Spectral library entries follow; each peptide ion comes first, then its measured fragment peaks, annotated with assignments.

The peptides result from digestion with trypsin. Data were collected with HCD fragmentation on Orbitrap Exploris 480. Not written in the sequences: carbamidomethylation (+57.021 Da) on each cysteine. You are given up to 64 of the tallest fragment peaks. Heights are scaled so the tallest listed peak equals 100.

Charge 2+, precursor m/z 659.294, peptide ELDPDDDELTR
120.080 42
129.101 54
147.111 31
169.098 18
171.075 22
175.117 49 y1
197.128 34
198.084 22
200.137 57
204.131 17
215.137 48 a2
225.121 25 b2-H2O
242.111 23
248.159 20
260.122 18
319.157 40
381.964 21
432.243 36
455.208 24 b4
480.713 68 y8 2+
481.220 21
518.285 25 y4
522.311 29
553.769 20
583.315 34
596.318 22
641.321 24
650.313 21
655.343 39
703.388 39
707.407 21
724.400 40
748.347 38 y6
776.343 21
809.408 25
863.387 32 y7
874.972 28
905.419 24
960.430 100 y8
961.416 48
1004.482 29
1075.437 38 y9
Certainty: 99%

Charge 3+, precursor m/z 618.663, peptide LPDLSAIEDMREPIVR
120.080 2
126.130 2
175.118 14 y1
183.148 13 a2
185.091 11 int. PD-CO
201.122 6 int. LS
211.143 8 b2
213.086 40 int. PD
257.158 2 y2-NH3
272.162 2
308.156 2 b3-H2O
326.169 25 b3
353.143 2
395.193 2
411.258 4 a4
413.200 3 int. PDLS
417.543 1
439.253 3 b4
450.754 75 y7 2+
466.227 2
484.234 5 int. PDLSA
484.322 10 y4
508.268 4 y8 2+
569.315 2
572.787 7 y9 2+
574.963 4
580.966 80 y15 3+
597.324 2 b6
613.349 3
629.331 13 y10 2+
649.206 2
664.847 29 y11 2+
699.360 2 y12-H2O 2+
708.364 81 y12 2+
710.396 3
726.381 2
764.906 76 y13 2+
765.573 3
813.426 3
813.905 3 y14-NH3 2+
822.418 100 y14 2+
841.388 7
861.948 3 y15-H2O 2+
862.446 4 y15-H2O 2+ isotope
870.946 56 y15 2+
900.504 2 y7
954.468 2 b9
998.508 2 y8-NH3
Certainty: 99%

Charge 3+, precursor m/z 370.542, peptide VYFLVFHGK
120.080 64 imm F
133.085 4
136.074 100 imm Y
185.164 5
195.085 4 int. HG
204.133 4 y2
233.163 27 int. FL-CO
235.141 29 a2
261.159 6 int. FL
263.137 5 b2
283.140 24 int. YF-CO
285.133 9 int. FH
311.137 10 int. YF
341.189 22 y3
384.202 5 int. VFH
488.259 16 y4
497.280 4 int. LVFH
505.771 3 y8 2+
587.323 25 y5
700.405 31 y6
847.483 6 y7
Certainty: 99%